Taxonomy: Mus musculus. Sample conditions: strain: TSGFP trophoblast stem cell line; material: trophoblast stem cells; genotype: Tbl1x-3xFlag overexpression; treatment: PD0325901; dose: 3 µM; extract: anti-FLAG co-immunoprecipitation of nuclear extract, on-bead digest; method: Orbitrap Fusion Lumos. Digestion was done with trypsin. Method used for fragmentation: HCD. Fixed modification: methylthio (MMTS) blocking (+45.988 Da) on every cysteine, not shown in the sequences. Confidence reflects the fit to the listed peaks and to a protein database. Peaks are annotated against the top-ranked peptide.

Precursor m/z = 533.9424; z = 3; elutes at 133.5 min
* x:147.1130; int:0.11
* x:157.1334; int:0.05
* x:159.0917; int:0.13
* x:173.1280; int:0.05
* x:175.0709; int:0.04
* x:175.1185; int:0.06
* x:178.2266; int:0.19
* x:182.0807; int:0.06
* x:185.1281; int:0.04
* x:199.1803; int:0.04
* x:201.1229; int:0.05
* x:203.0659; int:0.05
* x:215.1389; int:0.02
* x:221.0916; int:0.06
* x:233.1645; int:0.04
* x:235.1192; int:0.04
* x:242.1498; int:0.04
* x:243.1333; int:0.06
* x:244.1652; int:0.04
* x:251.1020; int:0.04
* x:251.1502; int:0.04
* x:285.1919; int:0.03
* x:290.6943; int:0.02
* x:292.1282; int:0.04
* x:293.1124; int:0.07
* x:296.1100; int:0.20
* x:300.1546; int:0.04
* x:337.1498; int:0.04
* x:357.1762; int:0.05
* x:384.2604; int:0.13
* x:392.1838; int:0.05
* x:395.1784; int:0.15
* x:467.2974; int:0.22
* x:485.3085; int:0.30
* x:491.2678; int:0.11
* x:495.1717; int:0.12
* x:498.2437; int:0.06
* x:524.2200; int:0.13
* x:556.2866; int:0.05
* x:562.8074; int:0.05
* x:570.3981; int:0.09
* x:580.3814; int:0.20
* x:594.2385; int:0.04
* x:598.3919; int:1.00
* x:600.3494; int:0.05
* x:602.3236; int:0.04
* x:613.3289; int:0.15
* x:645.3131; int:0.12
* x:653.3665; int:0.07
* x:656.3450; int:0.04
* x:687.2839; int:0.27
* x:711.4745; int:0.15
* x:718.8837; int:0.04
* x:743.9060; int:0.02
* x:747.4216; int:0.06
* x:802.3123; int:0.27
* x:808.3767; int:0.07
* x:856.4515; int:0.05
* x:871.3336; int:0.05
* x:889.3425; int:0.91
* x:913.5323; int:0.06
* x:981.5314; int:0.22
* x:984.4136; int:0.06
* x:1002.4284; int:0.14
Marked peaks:
mz,ion
147.1130,y1 +K
296.1100,y2 +C
395.1784,y3 +V
524.2200,y4 +E
687.2839,y5 +Y
802.3123,y6 +D
889.3425,y7 +S
1002.4284,y8 +L
285.1919,b3 +KGV
384.2604,b4 +V
485.3085,b5 +T
598.3919,b6 +L
711.4745,b7 +L
913.5323,b9 +SD
871.3336,y7-H2O
984.4136,y8-H2O
467.2974,b5-H2O
580.3814,b6-H2O
290.6943,b6-H2O++
570.3981,a6
173.1280,int(VT-CO)
175.0709,int(SD-CO)
201.1229,int(VT)
203.0659,int(SD)
215.1389,int(TL)
293.1124,int(YE)
392.1838,int(YEV)
495.1717,int(SDYE)
Putative peptide: KGVVTLLSDYEVCK [0.99]
Mods: only the fixed ones
Chemical formula: C70H118N16O22S2
Calculated mass: 1598.8048 Da
Share of listed intensity explained: 68%
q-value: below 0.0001
Measured neutral mass: 1598.805 Da